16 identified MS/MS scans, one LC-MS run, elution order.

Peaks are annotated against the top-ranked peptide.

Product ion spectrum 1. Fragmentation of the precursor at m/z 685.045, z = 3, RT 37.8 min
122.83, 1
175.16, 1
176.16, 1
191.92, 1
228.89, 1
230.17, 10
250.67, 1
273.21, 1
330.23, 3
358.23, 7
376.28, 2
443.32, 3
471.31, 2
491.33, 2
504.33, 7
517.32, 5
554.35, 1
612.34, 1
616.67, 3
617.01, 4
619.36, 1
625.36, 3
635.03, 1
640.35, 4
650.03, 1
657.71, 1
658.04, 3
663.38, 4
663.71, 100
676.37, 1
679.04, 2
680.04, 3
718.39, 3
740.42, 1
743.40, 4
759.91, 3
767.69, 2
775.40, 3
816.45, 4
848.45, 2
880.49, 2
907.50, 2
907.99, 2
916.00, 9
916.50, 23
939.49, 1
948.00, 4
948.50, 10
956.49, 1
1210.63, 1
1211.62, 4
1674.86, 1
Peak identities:
  376.28 y1
  504.33 y2
  619.36 y3
  517.32 y5²⁺
  625.36 y7²⁺
  718.39 y9²⁺
  848.45 y11²⁺
  358.23 b1
  471.31 b2
  775.40 b10²⁺
  816.45 y11-CH4SO²⁺
  554.35 b3-CH4SO
  740.42 b5-CH4SO
  956.49 b7-CH4SO
  330.23 a1
  443.32 a2
  663.71 prec-CH4SO³⁺
  679.04 prec-H2O³⁺
  230.17 whole tag
Top candidate: [+229.1629]-QLM[+15.9949]GESEGK[+229.1629]DQK[+229.1629]
Reliability: 99%
Molecular formula: C78[13C]12H152N19[15N]3O29S
Cleavages seen: 8 of 11
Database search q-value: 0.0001
Taxon: Lacticaseibacillus rhamnosus
Neutral mass: 2052.113 Da

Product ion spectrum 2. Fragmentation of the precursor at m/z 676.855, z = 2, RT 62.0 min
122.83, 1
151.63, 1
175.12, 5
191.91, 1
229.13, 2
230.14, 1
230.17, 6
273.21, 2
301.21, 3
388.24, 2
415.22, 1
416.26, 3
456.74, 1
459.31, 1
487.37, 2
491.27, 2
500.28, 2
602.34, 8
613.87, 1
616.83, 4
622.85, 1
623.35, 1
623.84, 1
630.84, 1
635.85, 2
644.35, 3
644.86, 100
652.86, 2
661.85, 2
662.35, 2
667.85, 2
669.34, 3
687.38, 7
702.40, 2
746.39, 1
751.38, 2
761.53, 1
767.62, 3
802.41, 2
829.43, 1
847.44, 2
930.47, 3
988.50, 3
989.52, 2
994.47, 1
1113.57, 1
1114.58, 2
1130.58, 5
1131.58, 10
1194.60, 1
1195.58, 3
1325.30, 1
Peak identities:
  175.12 y1
  751.38 y7
  301.21 b1
  388.24 b2
  602.34 b4
  746.39 b6
  847.44 b7
  994.47 b8
  229.13 y2-NH3
  687.38 y7-CH4SO
  802.41 y8-CH4SO
  988.50 y10-CH4SO
  829.43 b7-H2O
  930.47 b8-CH4SO
  273.21 a1
  459.31 a3
  644.86 prec-CH4SO²⁺
  667.85 prec-H2O²⁺
  230.17 whole tag
Top candidate: [+229.1629]-ASVDGSTM[+15.9949]IAR
Reliability: 90%
Molecular formula: C52[13C]4H98N15[15N]O20S
Cleavages seen: 7 of 10
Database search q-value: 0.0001
Neutral mass: 1351.695 Da

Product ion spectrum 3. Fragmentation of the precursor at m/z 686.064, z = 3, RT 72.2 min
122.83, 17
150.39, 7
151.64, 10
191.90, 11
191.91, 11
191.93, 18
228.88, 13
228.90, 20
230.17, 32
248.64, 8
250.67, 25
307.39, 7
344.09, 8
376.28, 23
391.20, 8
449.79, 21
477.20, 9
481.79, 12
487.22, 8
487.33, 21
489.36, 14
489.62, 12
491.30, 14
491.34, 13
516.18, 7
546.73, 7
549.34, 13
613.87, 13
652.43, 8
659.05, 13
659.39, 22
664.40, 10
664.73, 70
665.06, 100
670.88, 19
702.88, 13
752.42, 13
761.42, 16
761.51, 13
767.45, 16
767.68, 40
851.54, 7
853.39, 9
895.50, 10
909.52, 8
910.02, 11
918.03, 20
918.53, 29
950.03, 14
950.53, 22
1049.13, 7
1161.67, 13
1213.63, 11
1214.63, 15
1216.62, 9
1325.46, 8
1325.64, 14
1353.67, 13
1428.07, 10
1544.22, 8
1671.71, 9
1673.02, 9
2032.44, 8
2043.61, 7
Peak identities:
  376.28 y1
  489.36 y2
  652.43 y3
  767.45 y4
  895.50 y5
  481.79 b4²⁺
  1161.67 b6
  702.88 b8²⁺
  664.73 prec-CH4SO³⁺
  230.17 whole tag
  665.06 prec-CH4SO³⁺+i
Top candidate: [+229.1629]-K[+229.1629]M[+15.9949]IDAQQDYIK[+229.1629]
Reliability: 90%
Molecular formula: C83[13C]12H157N18[15N]3O26S
Cleavages seen: 6 of 10
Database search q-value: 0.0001
Taxon: Lacticaseibacillus rhamnosus
Neutral mass: 2055.170 Da

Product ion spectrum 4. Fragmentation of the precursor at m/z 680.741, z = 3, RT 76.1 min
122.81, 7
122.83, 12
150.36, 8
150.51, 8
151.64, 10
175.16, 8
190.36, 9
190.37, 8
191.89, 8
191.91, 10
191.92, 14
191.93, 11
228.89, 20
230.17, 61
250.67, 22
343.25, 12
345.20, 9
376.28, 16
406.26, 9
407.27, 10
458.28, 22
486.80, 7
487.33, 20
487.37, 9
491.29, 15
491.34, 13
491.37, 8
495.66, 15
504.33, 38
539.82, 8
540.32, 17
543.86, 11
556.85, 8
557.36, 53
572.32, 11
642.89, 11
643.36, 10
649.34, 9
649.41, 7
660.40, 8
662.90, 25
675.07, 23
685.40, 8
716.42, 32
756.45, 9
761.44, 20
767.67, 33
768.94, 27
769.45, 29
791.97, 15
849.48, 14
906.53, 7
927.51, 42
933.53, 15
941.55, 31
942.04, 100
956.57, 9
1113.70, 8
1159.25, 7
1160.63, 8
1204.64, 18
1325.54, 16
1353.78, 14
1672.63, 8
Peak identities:
  376.28 y1
  504.33 y2
  716.42 y4
  927.51 y6
  642.89 y7²⁺
  791.97 y10²⁺
  849.48 y11²⁺
  343.25 b1
  458.28 b2
  572.32 b3
  685.40 b4
  756.45 b5
  1113.70 b6
  557.36 b6²⁺
  662.90 b8²⁺
  768.94 b10²⁺
  675.07 prec-NH3³⁺
  230.17 whole tag
  769.45 b10²⁺+i
Top candidate: [+229.1629]-IDNIAK[+229.1629]PNPDQK[+229.1629]
Reliability: 99%
Molecular formula: C82[13C]12H157N20[15N]3O26
Cleavages seen: 9 of 11
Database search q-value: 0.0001
Taxon: Lacticaseibacillus rhamnosus
Neutral mass: 2039.201 Da

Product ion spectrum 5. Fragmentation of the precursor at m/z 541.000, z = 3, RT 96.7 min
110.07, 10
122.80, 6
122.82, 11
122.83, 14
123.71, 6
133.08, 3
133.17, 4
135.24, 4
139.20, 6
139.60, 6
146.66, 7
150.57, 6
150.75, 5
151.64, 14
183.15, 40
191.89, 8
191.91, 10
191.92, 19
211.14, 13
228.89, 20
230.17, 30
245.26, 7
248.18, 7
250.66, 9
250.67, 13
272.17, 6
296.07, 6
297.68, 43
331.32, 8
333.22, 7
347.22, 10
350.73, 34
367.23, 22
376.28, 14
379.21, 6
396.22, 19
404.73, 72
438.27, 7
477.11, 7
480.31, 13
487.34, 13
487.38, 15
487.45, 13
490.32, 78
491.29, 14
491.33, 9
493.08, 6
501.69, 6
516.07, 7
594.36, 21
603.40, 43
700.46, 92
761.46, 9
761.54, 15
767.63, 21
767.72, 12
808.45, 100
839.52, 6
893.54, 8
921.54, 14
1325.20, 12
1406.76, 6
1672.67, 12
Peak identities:
  376.28 y1
  490.32 y2
  603.40 y3
  700.46 y4
  350.73 y4²⁺
  367.23 b1
  480.31 b2
  594.36 b3
  297.68 b3²⁺
  347.22 b4²⁺
  808.45 b5
  404.73 b5²⁺
  921.54 b6
  396.22 b5-NH3²⁺
  893.54 a6
  183.15 internal-IP-CO
  211.14 internal-IP
  438.27 internal-IPLN
  110.07 immonium H
  230.17 whole tag
Top candidate: [+229.1629]-HLNVDIPLNK[+229.1629]
Reliability: 99%
Molecular formula: C68[13C]8H127N17[15N]2O19
Cleavages seen: 9 of 9
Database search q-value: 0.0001
Neutral mass: 1619.978 Da

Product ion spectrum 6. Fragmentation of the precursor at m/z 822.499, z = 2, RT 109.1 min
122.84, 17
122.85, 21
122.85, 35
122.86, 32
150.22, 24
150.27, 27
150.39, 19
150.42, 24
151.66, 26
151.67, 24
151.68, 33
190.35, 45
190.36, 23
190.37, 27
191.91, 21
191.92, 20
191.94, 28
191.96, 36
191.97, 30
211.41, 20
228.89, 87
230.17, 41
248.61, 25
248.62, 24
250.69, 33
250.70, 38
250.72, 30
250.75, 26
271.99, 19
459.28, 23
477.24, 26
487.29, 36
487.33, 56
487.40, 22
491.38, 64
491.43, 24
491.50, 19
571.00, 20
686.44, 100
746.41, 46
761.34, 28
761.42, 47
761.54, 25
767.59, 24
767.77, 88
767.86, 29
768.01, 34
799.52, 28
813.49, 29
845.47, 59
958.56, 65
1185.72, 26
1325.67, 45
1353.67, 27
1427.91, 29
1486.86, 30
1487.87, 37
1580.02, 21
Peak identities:
  686.44 y5
  799.52 y6
  1185.72 y9
  459.28 b2
  746.41 b4
  845.47 b5
  958.56 b6
  813.49 prec-H2O²⁺
  230.17 whole tag
Top candidate: [+229.1629]-TQTWVLPAAAK[+229.1629]
Reliability: 90%
Molecular formula: C71[13C]8H128N16[15N]2O19
Cleavages seen: 4 of 10
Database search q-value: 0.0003
Neutral mass: 1642.983 Da

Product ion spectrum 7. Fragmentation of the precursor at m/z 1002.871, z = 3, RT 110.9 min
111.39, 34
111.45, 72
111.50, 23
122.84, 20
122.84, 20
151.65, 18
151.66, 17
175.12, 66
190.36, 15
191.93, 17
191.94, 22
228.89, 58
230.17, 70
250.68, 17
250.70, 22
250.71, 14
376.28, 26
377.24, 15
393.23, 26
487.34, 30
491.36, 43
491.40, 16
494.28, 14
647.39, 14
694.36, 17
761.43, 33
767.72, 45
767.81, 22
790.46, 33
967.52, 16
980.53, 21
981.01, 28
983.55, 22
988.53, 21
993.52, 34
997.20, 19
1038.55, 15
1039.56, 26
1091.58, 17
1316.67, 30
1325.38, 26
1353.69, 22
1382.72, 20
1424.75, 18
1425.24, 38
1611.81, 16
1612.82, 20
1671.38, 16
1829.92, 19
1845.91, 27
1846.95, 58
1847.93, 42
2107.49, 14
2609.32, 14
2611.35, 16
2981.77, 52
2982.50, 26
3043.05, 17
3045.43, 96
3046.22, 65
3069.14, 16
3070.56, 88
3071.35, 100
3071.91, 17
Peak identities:
  376.28 y1
  647.39 y4
  790.46 y10²⁺
  983.55 y14²⁺
  1091.58 y16²⁺
  377.24 b1
  997.20 prec-NH3³⁺
  230.17 whole tag
Top candidate: [+229.1629]-FVEGYTDEGVTPVYSK[+229.1629]EEAAK[+229.1629]
Reliability: 90%
Molecular formula: C128[13C]12H215N26[15N]3O43
Cleavages seen: 6 of 20
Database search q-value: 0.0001
Taxon: Lacticaseibacillus rhamnosus
Neutral mass: 3005.591 Da

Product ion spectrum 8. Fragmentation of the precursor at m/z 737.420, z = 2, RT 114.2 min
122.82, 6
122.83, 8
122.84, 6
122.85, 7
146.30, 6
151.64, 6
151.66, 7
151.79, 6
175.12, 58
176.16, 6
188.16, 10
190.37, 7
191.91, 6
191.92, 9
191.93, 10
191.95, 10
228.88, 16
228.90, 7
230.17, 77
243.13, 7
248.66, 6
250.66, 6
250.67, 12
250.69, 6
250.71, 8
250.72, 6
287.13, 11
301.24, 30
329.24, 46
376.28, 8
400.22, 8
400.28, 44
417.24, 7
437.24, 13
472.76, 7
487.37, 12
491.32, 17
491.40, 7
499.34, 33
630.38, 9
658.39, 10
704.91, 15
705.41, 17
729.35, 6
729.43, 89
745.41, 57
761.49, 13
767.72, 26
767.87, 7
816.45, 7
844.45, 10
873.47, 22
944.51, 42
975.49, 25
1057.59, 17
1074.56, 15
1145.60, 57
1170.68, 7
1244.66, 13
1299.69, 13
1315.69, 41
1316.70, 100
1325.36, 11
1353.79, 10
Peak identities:
  175.12 y1
  417.24 y3
  658.39 y6
  729.43 y7
  844.45 y8
  975.49 y9
  1074.56 y10
  1145.60 y11
  329.24 b1
  400.28 b2
  499.34 b3
  630.38 b4
  745.41 b5
  816.45 b6
  873.47 b7
  944.51 b8
  1057.59 b9
  1170.68 b10
  287.13 y2-NH3
  400.22 y3-NH3
  301.24 a1
  243.13 internal-IE
  230.17 whole tag
Top candidate: [+229.1629]-VAVMDAGAIIER
Reliability: 99%
Molecular formula: C61[13C]4H113N16[15N]O19S
Cleavages seen: 11 of 11
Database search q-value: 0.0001
Neutral mass: 1472.825 Da

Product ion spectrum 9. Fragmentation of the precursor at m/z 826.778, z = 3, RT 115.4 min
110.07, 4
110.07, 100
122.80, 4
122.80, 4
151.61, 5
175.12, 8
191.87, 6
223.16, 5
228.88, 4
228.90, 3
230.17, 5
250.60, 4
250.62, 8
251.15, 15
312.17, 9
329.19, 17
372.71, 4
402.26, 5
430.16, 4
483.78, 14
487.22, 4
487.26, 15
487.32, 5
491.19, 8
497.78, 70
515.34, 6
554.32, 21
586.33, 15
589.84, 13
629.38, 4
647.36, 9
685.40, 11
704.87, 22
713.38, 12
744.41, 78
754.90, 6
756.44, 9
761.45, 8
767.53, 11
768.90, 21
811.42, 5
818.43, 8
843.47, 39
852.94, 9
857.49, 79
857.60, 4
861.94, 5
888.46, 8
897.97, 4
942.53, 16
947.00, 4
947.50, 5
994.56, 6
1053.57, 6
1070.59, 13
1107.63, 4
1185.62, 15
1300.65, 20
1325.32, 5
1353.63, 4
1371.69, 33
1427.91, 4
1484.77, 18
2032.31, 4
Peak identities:
  175.12 y1
  329.19 y3
  487.26 y5
  586.33 y6
  685.40 y7
  756.44 y8
  843.47 y9
  942.53 y10
  1070.59 y11
  1185.62 y12
  1300.65 y13
  1371.69 y14
  1484.77 y15
  811.42 y16²⁺
  402.26 b2
  515.34 b3
  629.38 b4
  744.41 b5
  857.49 b6
  994.56 b7
  497.78 b7²⁺
  1107.63 b8
  554.32 b8²⁺
  589.84 b9²⁺
  647.36 b10²⁺
  704.87 b11²⁺
  768.90 b12²⁺
  818.43 b13²⁺
  861.94 b14²⁺
  947.00 b16²⁺
  312.17 y3-NH3
  1053.57 y11-NH3
  852.94 b14-H2O²⁺
  888.46 b15-H2O²⁺
  223.16 internal-LH-CO
  251.15 internal-LH
  430.16 internal-ADDQ
  110.07 immonium H
  230.17 whole tag
  947.50 b16²⁺+i
Top candidate: [+229.1629]-TAINDLHLADDQVSAVVGTPGR
Reliability: 99%
Molecular formula: C103[13C]4H177N30[15N]O36
Cleavages seen: 18 of 21
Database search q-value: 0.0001
Neutral mass: 2477.312 Da

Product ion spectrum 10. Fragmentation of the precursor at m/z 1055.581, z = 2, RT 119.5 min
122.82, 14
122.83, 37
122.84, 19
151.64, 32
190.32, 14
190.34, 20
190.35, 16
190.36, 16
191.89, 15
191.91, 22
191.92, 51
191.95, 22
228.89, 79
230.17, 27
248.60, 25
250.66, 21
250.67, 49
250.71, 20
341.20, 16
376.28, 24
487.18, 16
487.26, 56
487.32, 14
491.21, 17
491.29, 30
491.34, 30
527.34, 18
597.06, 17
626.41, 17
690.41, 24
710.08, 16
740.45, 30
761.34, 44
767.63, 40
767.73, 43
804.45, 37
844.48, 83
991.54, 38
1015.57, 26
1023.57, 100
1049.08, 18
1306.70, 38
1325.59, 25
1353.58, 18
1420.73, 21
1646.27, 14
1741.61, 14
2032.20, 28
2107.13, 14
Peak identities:
  376.28 y1
  844.48 y5
  991.54 y6
  1306.70 y9
  690.41 b4
  804.45 b5
  527.34 b3-CH4SO
  626.41 b4-CH4SO
  740.45 b5-CH4SO
  1023.57 prec-CH4SO²⁺
  230.17 whole tag
Top candidate: [+229.1629]-TM[+15.9949]LVNPAFFPQNEK[+229.1629]
Reliability: 90%
Molecular formula: C91[13C]8H154N20[15N]2O26S
Cleavages seen: 5 of 13
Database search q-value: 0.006
Neutral mass: 2109.147 Da

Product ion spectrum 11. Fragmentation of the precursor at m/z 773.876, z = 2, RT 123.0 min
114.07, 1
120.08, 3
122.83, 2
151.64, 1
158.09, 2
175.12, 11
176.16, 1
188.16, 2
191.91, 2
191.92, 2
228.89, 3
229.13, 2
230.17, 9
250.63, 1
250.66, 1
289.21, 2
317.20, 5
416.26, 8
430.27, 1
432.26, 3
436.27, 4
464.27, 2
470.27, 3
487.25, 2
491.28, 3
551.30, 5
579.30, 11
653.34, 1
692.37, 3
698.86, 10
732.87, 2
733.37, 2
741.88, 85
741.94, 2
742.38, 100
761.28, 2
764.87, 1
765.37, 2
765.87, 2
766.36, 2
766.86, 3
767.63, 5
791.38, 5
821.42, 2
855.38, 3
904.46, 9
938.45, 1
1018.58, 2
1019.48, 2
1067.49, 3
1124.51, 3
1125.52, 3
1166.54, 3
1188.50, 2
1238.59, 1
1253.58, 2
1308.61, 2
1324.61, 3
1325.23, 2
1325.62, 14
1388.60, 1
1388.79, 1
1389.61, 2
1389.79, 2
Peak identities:
  175.12 y1
  416.26 y4
  692.37 y6
  821.42 y7
  317.20 b1
  464.27 b2
  579.30 b3
  855.38 b5
  1188.50 b8
  158.09 y1-NH3
  229.13 y2-NH3
  904.46 y8-CH4SO
  1019.48 y9-CH4SO
  1166.54 y10-CH4SO
  791.38 b5-CH4SO
  938.45 b6-CH4SO
  1067.49 b7-CH4SO
  1124.51 b8-CH4SO
  289.21 a1
  436.27 a2
  551.30 a3
  741.88 prec-CH4SO²⁺
  764.87 prec-H2O²⁺
  120.08 immonium F
  230.17 whole tag
  742.38 prec-CH4SO²⁺+i
  765.37 prec-H2O²⁺+i
  765.87 prec-H2O²⁺+2i
  1125.52 b8-CH4SO+i
Top candidate: [+229.1629]-SFDM[+15.9949]EFEGLAR
Reliability: 99%
Molecular formula: C65[13C]4H104N15[15N]O22S
Cleavages seen: 8 of 10
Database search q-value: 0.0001
Neutral mass: 1545.737 Da

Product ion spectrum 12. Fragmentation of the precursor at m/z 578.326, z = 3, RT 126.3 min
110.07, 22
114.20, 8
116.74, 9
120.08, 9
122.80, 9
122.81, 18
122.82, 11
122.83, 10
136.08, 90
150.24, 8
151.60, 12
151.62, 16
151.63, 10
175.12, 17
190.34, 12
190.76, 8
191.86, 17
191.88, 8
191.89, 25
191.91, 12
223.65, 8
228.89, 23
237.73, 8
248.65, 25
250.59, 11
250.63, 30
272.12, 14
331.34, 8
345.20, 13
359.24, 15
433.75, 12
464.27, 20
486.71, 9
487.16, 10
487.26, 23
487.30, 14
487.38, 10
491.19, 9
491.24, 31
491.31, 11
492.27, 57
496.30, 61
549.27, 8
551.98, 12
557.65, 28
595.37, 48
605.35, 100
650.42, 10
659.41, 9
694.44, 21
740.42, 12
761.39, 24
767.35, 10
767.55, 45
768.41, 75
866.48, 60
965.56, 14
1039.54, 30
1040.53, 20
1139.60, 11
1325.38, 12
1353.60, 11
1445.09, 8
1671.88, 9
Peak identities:
  175.12 y1
  359.24 y3
  496.30 y4
  248.65 y4²⁺
  595.37 y5
  694.44 y6
  866.48 y8
  433.75 y8²⁺
  965.56 y9
  345.20 b1
  492.27 b2
  605.35 b3
  768.41 b4
  1039.54 b7
  464.27 a2
  740.42 a4
  272.12 internal-VGD
  110.07 immonium H
  120.08 immonium F
  136.08 immonium Y
Top candidate: [+229.1629]-DFIYVGDVVHAIR
Reliability: 99%
Molecular formula: C78[13C]4H126N19[15N]O21
Cleavages seen: 10 of 12
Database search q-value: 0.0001
Neutral mass: 1731.956 Da

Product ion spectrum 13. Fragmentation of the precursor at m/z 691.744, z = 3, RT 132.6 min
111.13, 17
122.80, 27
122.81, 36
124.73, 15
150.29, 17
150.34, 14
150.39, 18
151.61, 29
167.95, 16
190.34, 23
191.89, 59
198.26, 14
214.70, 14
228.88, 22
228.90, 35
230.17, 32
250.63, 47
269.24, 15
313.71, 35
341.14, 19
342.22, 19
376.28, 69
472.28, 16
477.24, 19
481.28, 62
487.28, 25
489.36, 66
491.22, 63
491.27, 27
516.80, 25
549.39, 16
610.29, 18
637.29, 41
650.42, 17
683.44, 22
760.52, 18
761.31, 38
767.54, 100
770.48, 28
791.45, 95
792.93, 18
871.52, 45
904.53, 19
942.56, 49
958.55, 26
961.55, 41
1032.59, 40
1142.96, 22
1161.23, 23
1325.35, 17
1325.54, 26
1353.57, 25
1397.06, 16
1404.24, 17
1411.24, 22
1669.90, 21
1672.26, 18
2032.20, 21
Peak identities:
  376.28 y1
  489.36 y2
  313.71 y3²⁺
  683.44 y4
  342.22 y4²⁺
  770.48 y5
  871.52 y6
  942.56 y7
  791.45 b5
  904.53 b6
  961.55 b7
  1032.59 b8
  792.93 b14²⁺
  230.17 whole tag
Top candidate: [+229.1629]-YGLEVIGAVATSGHIK[+229.1629]
Reliability: 99%
Molecular formula: C89[13C]8H159N21[15N]2O26
Cleavages seen: 11 of 15
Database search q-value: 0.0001
Taxon: Lacticaseibacillus rhamnosus
Neutral mass: 2072.210 Da

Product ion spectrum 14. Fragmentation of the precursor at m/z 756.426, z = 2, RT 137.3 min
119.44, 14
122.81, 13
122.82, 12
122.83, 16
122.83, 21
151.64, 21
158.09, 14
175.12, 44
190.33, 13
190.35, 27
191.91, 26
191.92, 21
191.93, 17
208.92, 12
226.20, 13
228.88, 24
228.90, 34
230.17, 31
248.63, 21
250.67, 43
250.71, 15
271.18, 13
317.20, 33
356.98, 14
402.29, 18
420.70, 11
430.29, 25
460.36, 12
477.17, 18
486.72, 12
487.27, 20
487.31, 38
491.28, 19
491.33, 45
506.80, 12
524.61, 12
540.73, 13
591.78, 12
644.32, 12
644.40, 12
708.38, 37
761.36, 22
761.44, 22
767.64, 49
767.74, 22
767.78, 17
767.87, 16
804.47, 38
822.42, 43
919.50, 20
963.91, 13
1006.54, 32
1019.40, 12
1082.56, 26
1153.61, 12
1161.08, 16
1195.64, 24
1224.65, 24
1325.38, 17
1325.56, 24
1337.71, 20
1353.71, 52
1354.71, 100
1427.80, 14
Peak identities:
  175.12 y1
  804.47 y7
  919.50 y8
  1082.56 y9
  1195.64 y10
  317.20 b1
  430.29 b2
  708.38 b4
  822.42 b5
  1006.54 b7
  1153.61 b8
  1224.65 b9
  158.09 y1-NH3
  271.18 y2-NH3
  402.29 a2
  230.17 whole tag
Top candidate: [+229.1629]-SIYDNIAFALR
Reliability: 99%
Molecular formula: C67[13C]4H111N16[15N]O19
Cleavages seen: 9 of 10
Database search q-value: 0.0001
Neutral mass: 1510.837 Da

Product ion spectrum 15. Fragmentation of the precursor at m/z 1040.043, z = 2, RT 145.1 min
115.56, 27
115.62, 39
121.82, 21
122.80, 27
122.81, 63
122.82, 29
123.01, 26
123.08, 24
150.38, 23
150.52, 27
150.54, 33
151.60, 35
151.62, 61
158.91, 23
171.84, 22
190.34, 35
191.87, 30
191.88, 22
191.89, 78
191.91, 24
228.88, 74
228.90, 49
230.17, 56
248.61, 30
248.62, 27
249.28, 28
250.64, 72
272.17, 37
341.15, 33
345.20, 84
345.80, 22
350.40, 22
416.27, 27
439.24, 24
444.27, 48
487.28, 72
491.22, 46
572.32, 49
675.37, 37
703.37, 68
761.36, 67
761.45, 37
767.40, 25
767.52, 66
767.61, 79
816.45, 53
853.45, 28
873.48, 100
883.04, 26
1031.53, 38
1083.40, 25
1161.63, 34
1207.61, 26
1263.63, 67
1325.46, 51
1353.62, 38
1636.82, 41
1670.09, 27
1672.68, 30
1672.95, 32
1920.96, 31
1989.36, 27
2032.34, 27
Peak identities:
  272.17 y2
  873.48 y8
  1263.63 y11
  345.20 b1
  444.27 b2
  572.32 b3
  703.37 b4
  816.45 b5
  416.27 a2
  675.37 a4
  1031.53 prec-NH3²⁺
  230.17 whole tag
Top candidate: [+229.1629]-DVQMIFQDSLSSLNPR
Reliability: 90%
Molecular formula: C87[13C]4H148N23[15N]O29S
Cleavages seen: 7 of 15
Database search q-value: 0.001
Neutral mass: 2078.071 Da

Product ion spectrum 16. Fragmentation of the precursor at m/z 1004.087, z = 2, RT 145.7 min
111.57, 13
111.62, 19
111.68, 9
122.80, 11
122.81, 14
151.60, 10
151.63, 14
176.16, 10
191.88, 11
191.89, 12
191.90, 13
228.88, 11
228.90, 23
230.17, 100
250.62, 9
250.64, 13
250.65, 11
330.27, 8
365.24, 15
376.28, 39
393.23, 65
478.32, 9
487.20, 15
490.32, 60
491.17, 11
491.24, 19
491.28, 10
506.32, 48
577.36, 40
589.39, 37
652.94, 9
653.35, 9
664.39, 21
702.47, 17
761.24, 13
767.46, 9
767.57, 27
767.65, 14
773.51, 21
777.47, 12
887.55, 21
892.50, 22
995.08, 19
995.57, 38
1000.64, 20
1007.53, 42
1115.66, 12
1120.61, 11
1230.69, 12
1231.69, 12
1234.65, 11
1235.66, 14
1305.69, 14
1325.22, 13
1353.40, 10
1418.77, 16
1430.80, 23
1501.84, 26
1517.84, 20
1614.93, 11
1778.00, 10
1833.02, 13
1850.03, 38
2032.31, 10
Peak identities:
  376.28 y1
  490.32 y2
  589.39 y3
  702.47 y4
  773.51 y5
  887.55 y6
  1000.64 y7
  1115.66 y8
  1230.69 y9
  1430.80 y11
  1501.84 y12
  1614.93 y13
  393.23 b1
  506.32 b2
  577.36 b3
  664.39 b4
  777.47 b5
  892.50 b6
  1007.53 b7
  1120.61 b8
  1234.65 b9
  1305.69 b10
  1418.77 b11
  1517.84 b12
  365.24 a1
  478.32 a2
  995.08 prec-H2O²⁺
  995.57 prec-NH3²⁺
  230.17 whole tag
  1231.69 y9+i
  1235.66 b9+i
Top candidate: [+229.1629]-YIASLDDLNALVNK[+229.1629]
Reliability: 99%
Molecular formula: C85[13C]8H153N19[15N]2O27
Cleavages seen: 13 of 13
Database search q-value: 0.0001
Neutral mass: 2006.159 Da

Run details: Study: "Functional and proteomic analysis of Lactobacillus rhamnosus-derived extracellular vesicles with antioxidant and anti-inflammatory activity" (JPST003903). The sample analysed here came from Lacticaseibacillus rhamnosus. Experimental condition: strain: BS-Pro-8 (KCTC 15876BP); material: bacterial vesicles (extracellular vesicles and cell-derived vesicles, pooled); method: TMT 6-plex, nano-LC C18, Orbitrap Exploris 480; tmt channels: extracellular vesicles and cell-derived vesicles. Protein digestion was performed with trypsin. Peptide fragmentation: HCD.